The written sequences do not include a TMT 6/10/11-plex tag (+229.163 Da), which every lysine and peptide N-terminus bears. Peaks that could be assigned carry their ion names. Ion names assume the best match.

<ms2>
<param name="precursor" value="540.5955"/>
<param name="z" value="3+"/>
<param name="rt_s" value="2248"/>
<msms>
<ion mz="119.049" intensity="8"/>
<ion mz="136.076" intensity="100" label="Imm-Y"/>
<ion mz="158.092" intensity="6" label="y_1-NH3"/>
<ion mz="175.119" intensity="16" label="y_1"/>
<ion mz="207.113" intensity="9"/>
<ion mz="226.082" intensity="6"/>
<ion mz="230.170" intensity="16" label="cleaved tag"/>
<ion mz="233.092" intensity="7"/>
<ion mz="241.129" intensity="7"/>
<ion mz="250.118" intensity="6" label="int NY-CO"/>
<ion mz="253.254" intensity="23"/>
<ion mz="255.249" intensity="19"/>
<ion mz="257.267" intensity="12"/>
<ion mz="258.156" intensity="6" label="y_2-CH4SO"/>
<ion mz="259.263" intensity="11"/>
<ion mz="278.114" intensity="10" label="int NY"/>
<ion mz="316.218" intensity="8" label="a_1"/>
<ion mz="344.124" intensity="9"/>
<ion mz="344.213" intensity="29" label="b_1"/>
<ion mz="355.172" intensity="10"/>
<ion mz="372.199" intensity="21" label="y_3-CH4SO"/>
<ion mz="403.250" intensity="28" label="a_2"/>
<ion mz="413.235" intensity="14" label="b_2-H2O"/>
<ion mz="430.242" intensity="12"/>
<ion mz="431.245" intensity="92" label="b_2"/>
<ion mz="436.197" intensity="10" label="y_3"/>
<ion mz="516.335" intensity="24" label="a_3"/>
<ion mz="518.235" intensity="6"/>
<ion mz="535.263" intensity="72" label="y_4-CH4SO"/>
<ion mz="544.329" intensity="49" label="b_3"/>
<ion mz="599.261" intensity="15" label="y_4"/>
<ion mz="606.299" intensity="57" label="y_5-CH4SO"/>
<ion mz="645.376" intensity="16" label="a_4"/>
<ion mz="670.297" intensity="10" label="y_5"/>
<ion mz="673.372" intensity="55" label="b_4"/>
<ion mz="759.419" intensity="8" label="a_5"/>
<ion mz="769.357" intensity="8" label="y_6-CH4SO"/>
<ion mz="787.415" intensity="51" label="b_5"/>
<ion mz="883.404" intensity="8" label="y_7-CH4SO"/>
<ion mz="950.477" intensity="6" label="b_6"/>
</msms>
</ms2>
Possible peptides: {"NSLENYAYNM[Oxidation]R": "99%"}
Mods: oxidation on M10
Elemental formula: C66[13C]4H107N18[15N]O23S
Mass error: +2.1 ppm
Matched intensity: 84%
Bond coverage: 9 of 10
Residues whose order the peaks leave open: N9-M10

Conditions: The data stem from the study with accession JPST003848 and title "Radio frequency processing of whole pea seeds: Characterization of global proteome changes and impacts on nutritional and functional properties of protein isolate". Sample source (organism): Lathyrus oleraceus subsp. oleraceus. Cleaved with trypsin. Instrument used: Q Exactive.